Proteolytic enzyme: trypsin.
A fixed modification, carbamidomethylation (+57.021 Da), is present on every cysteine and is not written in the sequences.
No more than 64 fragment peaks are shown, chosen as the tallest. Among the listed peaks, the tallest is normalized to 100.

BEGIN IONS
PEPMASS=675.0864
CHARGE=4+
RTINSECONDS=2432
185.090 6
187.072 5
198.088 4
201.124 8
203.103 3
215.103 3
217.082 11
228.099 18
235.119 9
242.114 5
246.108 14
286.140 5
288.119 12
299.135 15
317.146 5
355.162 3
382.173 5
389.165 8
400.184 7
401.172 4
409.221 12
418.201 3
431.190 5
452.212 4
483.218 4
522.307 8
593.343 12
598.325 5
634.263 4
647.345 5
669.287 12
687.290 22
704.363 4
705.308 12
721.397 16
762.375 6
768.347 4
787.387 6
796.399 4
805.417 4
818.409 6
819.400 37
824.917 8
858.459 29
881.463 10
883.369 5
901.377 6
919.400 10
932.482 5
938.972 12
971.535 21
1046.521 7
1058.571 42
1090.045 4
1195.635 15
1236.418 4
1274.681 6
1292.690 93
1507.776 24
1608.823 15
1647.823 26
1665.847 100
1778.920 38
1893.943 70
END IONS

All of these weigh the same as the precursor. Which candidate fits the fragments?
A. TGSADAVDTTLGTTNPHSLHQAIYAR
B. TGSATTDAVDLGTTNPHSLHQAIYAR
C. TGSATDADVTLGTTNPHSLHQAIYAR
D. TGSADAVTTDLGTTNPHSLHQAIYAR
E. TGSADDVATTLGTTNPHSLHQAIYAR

Choose B, TGSATTDAVDLGTTNPHSLHQAIYAR.

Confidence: 99%
Assigned peaks: 409.221 [y3], 522.307 [y4], 593.343 [y5], 721.397 [y6], 858.459 [y7], 971.535 [y8], 1058.571 [y9], 1195.635 [y10], 598.325 [y10(2+)], 1292.690 [y11], 1507.776 [y13], 1608.823 [y14], 1665.847 [y15], 1778.920 [y16], 1893.943 [y17], 1090.045 [y20(2+)], 246.108 [b3], 317.146 [b4], 418.201 [b5], 634.263 [b7], 705.308 [b8], 919.400 [b10], 704.363 [y6-NH3], 1274.681 [y11-H2O], 796.399 [y14-NH3(2+)], 1647.823 [y15-H2O], 824.917 [y15-NH3(2+)], 881.463 [y16-NH3(2+)], 938.972 [y17-NH3(2+)], 228.099 [b3-H2O], 299.135 [b4-H2O], 400.184 [b5-H2O], 687.290 [b8-H2O], 901.377 [b10-H2O], 185.090 [TT-H2O internal], 187.072 [DA internal], 201.124 [SL internal], 203.103 [TT internal], 215.103 [VD internal], 217.082 [TD internal], 235.119 [PH internal], 286.140 [DAV internal], 288.119 [TDA internal], 389.165 [ATTD internal]